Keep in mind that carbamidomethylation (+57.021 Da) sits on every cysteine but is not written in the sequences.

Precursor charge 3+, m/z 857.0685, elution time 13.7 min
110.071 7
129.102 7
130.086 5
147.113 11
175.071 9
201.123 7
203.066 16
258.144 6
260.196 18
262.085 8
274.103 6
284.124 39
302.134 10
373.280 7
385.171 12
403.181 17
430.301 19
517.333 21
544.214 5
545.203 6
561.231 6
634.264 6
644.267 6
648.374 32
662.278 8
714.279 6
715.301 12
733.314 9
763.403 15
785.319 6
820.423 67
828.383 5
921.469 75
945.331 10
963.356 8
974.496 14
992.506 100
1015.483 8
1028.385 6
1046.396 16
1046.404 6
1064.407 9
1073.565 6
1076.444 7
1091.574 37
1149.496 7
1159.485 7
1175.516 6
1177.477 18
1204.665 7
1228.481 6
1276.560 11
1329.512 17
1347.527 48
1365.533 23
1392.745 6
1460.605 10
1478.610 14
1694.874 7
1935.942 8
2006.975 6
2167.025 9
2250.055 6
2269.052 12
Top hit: DSVTCAGFSHDSTLVATGDMSGLLK
Match probability: 99%
Modified residues: only the fixed ones | Elemental formula: C107H173N29O40S2 | Backbone bonds with an ion: 18 of 24 | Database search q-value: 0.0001 | Precursor neutral mass: 2568.184 Da | Residues whose order the peaks leave open: D1-S2, G7-D11, S12-T13
Annotation: [(992.506, "y10"), (921.469, "y9"), (820.423, "y8"), (1347.527, "b13-H2O"), (284.124, "b3-H2O"), (1091.574, "y11"), (648.374, "y6"), (1365.533, "b13"), (517.333, "y5"), (430.301, "y4"), (260.196, "y2"), (403.181, "b4"), (203.066, "b2"), (763.403, "y7"), (974.496, "y10-H2O"), (1478.610, "b14"), (385.171, "b4-H2O"), (147.113, "y1"), (302.134, "b3"), (1460.605, "b14-H2O"), (175.071, "a2"), (2167.025, "y21"), (262.085, "internal TC"), (1935.942, "y19"), (1204.665, "y12"), (110.071, "Imm-H"), (373.280, "y3"), (201.123, "internal VT"), (129.102, "y1-H2O"), (2006.975, "y20"), (545.203, "b5-H2O"), (1073.565, "y11-H2O"), (2250.055, "y22-H2O"), (274.103, "internal TGD"), (258.144, "internal SGL"), (1392.745, "y14"), (130.086, "y1-NH3")]

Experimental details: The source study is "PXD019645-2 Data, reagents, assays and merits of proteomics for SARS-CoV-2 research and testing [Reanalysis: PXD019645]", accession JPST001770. Proteins were digested with trypsin. The spectra were recorded on Orbitrap Fusion Lumos.